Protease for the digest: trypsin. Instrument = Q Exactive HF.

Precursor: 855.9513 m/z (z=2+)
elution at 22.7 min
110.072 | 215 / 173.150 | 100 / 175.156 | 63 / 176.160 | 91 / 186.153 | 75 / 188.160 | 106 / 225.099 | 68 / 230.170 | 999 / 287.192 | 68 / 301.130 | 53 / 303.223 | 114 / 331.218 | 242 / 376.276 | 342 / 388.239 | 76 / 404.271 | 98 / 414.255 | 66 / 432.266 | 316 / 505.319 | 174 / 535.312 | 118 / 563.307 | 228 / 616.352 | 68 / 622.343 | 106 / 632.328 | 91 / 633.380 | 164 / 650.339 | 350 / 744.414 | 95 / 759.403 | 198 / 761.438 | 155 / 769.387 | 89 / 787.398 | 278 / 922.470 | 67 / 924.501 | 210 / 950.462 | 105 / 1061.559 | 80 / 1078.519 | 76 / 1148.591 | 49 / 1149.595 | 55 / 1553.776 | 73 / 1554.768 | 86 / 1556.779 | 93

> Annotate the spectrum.
y_1+ +K[TMT6plex] 376.28
y_2+ +E 505.32
y_3+ +Q 633.38
y_4+ +Q 761.44
y_5+ +Y 924.50
y_6+ +H 1061.56
y_7+ +S 1148.59
b_1+ +[TMT6plex]-T 331.22
b_2+ +T 432.27
b_3+ +M 563.31
b_4+ +S 650.34
b_5+ +H 787.40
b_6+ +Y 950.46
b_7+ +Q 1078.52
y_3-NH3+ 616.35
y_4-NH3+ 744.41
b_2-H2O+ 414.26
b_4-H2O+ 632.33
b_5-H2O+ 769.39
a_1+ 303.22
a_2+ 404.27
a_3+ 535.31
a_4+ 622.34
a_5+ 759.40
a_6+ 922.47
internal-SH 225.10
internal-HY 301.13
H immonium 110.07
intact tag 230.17
y_7+ 13C 1149.60

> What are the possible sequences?
[TMT6plex]-TTMSHYQQEK[TMT6plex] - confident, 99%

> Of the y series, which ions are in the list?
y1, y2, y3, y4, y5, y6 and y7.

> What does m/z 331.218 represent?
The peak at m/z 331.218 is assigned to b_1+, which represents the first residue (T), charge 1+.

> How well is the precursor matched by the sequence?
Theory gives m/z 855.9479; the error is then +4.0 ppm.